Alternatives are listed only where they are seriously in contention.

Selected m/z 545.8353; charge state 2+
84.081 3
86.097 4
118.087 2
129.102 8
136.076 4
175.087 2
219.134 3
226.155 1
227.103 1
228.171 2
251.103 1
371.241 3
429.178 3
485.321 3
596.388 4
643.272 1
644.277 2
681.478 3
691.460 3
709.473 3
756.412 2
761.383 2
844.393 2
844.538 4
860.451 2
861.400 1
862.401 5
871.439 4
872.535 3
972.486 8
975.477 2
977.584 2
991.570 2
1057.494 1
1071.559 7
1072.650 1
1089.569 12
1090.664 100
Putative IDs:
1. RTLPKLYSL | very likely, 90%
PTMs: none | Formula: C51H87N13O13 | Mass error: +1.3 ppm | Intensity explained: 63% | Protein: Zinc finger and BTB domain-containing protein 11 (ZBTB11, O95625) | Position in protein: 658-666 | Organism: Homo sapiens | Neutral mass: 1089.656 Da | Residues whose order the peaks leave open: R1-L3, P4-K5, S8-L9
Peak assignments:
1090.664: precursor
596.388: b5
136.076: Y immonium
844.538: a7
86.097: L/I immonium
219.134: y2
709.473: b6
84.081: K-NH3 immonium
691.460: b6-H2O
371.241: b3
681.478: a6
872.535: b7

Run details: The sample was prepared from Homo sapiens. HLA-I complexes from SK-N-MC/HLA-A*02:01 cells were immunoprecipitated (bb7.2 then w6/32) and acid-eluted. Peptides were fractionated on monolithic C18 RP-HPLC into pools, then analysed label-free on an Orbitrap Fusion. Experimental condition: run type: fraction series; strain: SK-N-MC expressing HLA-A*02:01; material: cells; health: Ewing sarcoma; treatment: untreated; extract: HLA class I peptides (bb7.2 immunoprecipitation); fraction: 3. These are peptides measured without any protease digest. The experiment used Orbitrap Fusion as its mass spectrometer.